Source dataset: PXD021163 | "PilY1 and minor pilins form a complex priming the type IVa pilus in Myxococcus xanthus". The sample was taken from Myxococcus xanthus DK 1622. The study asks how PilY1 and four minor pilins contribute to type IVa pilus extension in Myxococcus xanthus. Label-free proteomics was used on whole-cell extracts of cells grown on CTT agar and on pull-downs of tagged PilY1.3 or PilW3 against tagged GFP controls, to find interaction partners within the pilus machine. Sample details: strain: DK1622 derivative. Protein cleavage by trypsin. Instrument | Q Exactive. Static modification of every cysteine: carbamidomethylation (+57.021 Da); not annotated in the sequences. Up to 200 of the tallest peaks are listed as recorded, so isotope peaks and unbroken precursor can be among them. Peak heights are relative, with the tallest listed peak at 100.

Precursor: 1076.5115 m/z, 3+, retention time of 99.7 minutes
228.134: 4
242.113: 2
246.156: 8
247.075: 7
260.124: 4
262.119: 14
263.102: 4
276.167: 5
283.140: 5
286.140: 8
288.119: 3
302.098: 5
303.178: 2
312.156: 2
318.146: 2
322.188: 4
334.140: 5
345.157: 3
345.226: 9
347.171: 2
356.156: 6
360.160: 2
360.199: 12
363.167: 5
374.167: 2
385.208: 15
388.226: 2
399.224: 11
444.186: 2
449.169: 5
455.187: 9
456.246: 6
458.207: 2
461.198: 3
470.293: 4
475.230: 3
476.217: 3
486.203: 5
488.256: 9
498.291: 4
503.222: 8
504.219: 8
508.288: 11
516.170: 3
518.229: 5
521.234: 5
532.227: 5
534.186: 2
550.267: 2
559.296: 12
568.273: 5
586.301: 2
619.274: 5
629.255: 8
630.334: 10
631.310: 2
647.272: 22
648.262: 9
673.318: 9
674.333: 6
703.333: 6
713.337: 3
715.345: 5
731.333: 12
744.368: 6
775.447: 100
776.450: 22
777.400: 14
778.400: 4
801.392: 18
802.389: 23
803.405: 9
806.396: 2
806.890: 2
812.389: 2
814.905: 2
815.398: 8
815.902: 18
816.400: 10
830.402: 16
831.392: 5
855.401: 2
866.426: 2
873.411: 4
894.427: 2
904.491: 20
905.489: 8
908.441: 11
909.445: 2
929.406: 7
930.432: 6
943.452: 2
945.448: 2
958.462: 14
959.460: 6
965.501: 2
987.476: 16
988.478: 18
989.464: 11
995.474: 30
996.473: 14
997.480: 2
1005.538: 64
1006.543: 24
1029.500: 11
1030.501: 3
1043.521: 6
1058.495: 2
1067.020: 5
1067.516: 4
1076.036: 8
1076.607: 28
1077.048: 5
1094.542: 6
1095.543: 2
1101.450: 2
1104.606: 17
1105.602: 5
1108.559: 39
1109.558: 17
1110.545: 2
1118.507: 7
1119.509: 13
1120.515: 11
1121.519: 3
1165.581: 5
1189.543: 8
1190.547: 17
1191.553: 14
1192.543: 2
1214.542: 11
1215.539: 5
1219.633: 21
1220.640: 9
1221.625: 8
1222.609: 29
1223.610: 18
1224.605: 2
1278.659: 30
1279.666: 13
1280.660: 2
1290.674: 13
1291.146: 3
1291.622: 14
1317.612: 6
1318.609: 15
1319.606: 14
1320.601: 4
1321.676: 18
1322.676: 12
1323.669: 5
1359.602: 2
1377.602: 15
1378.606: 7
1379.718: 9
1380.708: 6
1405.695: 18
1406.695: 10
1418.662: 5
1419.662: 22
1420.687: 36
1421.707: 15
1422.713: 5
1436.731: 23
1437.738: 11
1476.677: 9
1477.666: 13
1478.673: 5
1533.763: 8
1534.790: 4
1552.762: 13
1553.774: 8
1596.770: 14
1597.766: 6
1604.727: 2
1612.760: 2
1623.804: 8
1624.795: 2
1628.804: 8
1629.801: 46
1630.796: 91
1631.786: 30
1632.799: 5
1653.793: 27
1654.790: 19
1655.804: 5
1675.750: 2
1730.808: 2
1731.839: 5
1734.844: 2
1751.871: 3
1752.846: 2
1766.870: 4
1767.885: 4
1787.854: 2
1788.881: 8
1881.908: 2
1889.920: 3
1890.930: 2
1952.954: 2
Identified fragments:
mz,ion
775.447,y7
1005.538,y9
1006.543,y9 isotope
776.450,y7 isotope
647.272,b6
1219.633,y11
904.491,y8
1405.695,y13
1104.606,y10
1377.602,b13
1552.762,y14
1290.674,y12
1214.542,b12
508.288,y4
1406.695,y13 isotope
1476.677,b14
455.187,int(PGQGD)
803.405,y15-H2O^2+
1220.640,y11 isotope
345.226,y3
629.255,b6-H2O
1553.774,y14 isotope
246.156,y2
286.140,int(GDL)
905.489,y8 isotope
1623.804,y15
247.075,b2
929.406,b9
1378.606,b13 isotope
619.274,a6
518.229,b5
1105.602,y10 isotope
568.273,int(PGQGDL)
302.098,int(DAD)
1215.539,b12 isotope
283.140,int(PGQ)
449.169,int(FDAD)
334.140,int(AFD)
1751.871,y16
288.119,int(TGE)
360.160,b3
1359.602,b13-H2O
388.226,y7^2+
1101.450,b11
1604.727,b15
1734.844,y16-NH3
347.171,int(QAF)
1624.795,y15 isotope
Candidate: MDLTGEPGQGDLYVQAFDADVTEPGLYVAR
Assignment confidence: 99%
Mods: none; Molecular formula: C142H215N35O49S; Theoretical neutral mass: 3226.5129 Da; Share of listed intensity explained: 29%; Backbone bonds with an ion: 21 of 29; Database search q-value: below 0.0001; Measured neutral mass: 3226.513 Da; Residues the ladder does not order: M1-D2, T4-G5, P7-Q9, G10-D11, P24-L26, A29-R30
Likely interfering peptide: VVADLGCGTGILSMFAAQGGAR/2 at m/z 1076.04, with y3 303.178, y4 360.199, b4 385.208, y5 488.256, b5 498.291, y6 559.296, y7 630.334, b7 715.345, y8 777.400, b9 873.411, y9 908.441, b10 930.432, y10 995.474, b11 1043.521, y11 1108.559, y13 1278.659, y14 1379.718, y15 1436.731, y16 1596.770, y17 1653.793, y18 1766.870, y19 1881.908